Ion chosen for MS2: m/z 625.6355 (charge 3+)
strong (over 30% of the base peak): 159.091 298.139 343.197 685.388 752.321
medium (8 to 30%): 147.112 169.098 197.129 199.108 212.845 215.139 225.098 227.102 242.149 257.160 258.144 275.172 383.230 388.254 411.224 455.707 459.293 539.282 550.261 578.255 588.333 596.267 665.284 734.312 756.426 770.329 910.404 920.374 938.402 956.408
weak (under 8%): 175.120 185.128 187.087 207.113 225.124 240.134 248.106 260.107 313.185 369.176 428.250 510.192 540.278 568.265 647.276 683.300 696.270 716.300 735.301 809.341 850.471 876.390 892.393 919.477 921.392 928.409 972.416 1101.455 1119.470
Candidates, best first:
#1 ELESHSSWYAPEALQK | 99%
Mass error: +0.0 ppm | Matched intensity: 74% | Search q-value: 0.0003 | Residues the ladder does not order: E1-H5
Annotation: y1 at 147.112, imm. W at 159.091, internal AP at 169.098, internal AL at 185.128, internal PE-CO at 199.108, a2 at 215.139, internal SH at 225.098, b2-H2O at 225.124, internal PE at 227.102, internal LQ at 242.149, y2-H2O at 257.160, y2-NH3 at 258.144, y2 at 275.172, internal APE at 298.139, internal ALQ at 313.185, y6^2 at 343.197, internal APEA at 369.176, y3 at 388.254, internal PEAL at 411.224, y4 at 459.293, internal PEALQ at 539.282, b5-H2O at 578.255, y5 at 588.333, b5 at 596.267, b6-H2O at 665.284, b6 at 683.300, y6 at 685.388, b7-H2O at 752.321, y7 at 756.426, b7 at 770.329, y8 at 919.477, a8 at 928.409, b8-H2O at 938.402, b8 at 956.408, b9-H2O at 1101.455, b9 at 1119.470

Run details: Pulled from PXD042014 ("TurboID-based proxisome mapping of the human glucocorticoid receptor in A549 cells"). This sample is of Homo sapiens origin. Experimental condition: strain: A549; material: cells; extract: streptavidin pull-down of biotinylated proteins. The proteins were cleaved with trypsin. Spectra from Q Exactive HF, fragmentation method HCD.